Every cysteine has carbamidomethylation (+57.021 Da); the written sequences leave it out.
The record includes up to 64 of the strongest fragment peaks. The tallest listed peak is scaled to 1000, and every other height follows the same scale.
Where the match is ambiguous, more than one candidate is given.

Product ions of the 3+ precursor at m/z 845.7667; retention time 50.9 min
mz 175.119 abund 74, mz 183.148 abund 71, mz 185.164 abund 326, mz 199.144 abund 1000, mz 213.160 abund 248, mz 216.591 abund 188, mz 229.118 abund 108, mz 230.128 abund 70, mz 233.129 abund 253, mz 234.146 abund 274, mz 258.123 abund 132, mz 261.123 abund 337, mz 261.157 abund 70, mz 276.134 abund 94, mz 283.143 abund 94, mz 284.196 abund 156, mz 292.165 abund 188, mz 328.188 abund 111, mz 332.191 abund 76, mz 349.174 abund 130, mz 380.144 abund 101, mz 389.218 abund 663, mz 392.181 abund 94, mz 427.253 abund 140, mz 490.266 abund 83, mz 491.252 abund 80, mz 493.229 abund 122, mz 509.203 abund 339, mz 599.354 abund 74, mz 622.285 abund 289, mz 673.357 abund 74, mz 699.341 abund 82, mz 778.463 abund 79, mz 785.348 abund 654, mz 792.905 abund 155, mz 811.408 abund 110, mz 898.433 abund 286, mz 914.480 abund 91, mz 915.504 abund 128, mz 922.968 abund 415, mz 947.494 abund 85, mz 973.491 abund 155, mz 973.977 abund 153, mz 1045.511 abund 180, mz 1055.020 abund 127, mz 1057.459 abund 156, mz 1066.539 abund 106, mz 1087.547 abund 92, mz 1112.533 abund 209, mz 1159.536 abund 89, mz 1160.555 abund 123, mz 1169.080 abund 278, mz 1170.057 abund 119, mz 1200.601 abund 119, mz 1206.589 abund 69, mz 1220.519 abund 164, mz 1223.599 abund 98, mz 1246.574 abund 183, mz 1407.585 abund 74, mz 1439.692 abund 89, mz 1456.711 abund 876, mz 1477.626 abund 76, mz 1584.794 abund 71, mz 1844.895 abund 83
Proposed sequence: VVIDYTPYKPISNFIYLCDSK, probability 99%
Modified residues: only the fixed ones | Elemental formula: C119H179N25O34S | Calculated monoisotopic mass: 2534.2767 Da | Error: +0.6 ppm | Share of listed intensity explained: 77% | From protein: Peptide chain release factor/ eRF1 domain (QR46_2316, A0A132NVG5) | Location: 115-135 | Neutral mass: 2534.278 Da
Peak labels: y2 at 234.146, y3 at 349.174, y4 at 509.203, y5 at 622.285, y6 at 785.348, y7 at 898.433, y8 at 1045.511, y9 at 1159.536, y10 at 1246.574, y12 at 1456.711, y13 at 1584.794, y13++ at 792.905, y15 at 1844.895, y15++ at 922.968, y16++ at 973.491, y17++ at 1055.020, y18++ at 1112.533, y19++ at 1169.080, b2 at 199.144, b4 at 427.253, y12-NH3 at 1439.692, y19-NH3++ at 1160.555, b6-H2O at 673.357, int. VI-CO at 185.164, int. VI at 213.160, int. ID at 229.118, int. PY-CO at 233.129, int. PY at 261.123, int. FI at 261.157, int. YK at 292.165, int. VID at 328.188, int. DYT at 380.144, int. PYK at 389.218, int. IDY at 392.181, int. TPYK at 490.266, int. VIDY at 491.252, int. IDYT at 493.229, int. PYKPI at 599.354

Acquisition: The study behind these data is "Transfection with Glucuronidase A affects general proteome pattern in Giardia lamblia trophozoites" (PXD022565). The sample derives from Giardia duodenalis assemblage B. Conditions of this sample: strain: WBC6; material: trophozoites; genotype: wild type (untransfected); medium: modified TYI-S-33. The proteins were cleaved with trypsin. MS2 spectra: HCD, acquired on Q Exactive HF.